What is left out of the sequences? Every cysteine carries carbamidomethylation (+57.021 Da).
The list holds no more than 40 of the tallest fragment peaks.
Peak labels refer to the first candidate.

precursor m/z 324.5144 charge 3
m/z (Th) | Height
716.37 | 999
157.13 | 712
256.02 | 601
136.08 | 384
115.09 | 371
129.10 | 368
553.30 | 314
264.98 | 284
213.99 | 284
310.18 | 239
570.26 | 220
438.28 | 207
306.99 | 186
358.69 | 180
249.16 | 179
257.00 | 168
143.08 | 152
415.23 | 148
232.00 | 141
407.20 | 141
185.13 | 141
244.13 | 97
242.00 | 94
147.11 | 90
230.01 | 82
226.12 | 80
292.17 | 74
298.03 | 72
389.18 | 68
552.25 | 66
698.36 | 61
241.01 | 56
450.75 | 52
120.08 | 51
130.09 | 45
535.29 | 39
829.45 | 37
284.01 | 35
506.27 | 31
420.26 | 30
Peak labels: 147.11: y1 +K; 310.18: y2 +Y; 438.28: y3 +K; 553.30: y4 +D; 716.37: y5 +Y; 358.69: y5²⁺; 829.45: y6 +I; 415.23: y6²⁺; 450.75: y7²⁺ +A; 143.08: b2 +AA; 129.10: y1-H2O; 130.09: y1-NH3; 292.17: y2-H2O; 420.26: y3-H2O; 535.29: y4-H2O; 698.36: y5-H2O; 115.09: a2; 157.13: AI-CO internal; 185.13: AI internal; 244.13: DK internal; 407.20: YDK internal; 570.26: YDKY internal; 136.08: Y immonium
Match: AAIYDKYK
Confidence: 0.99
Theoretical neutral mass: 970.5124 Da
Share of listed intensity explained: 67%
Bonds covered: 7 of 7
From protein: Large ribosomal subunit protein bL28m (MRPL28, Q13084)
Neutral mass: 970.521 Da
Order not shown by the fragments: none

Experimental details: In terms of species, the sample is from Homo sapiens. The protease used was trypsin. Fragmentation type: HCD.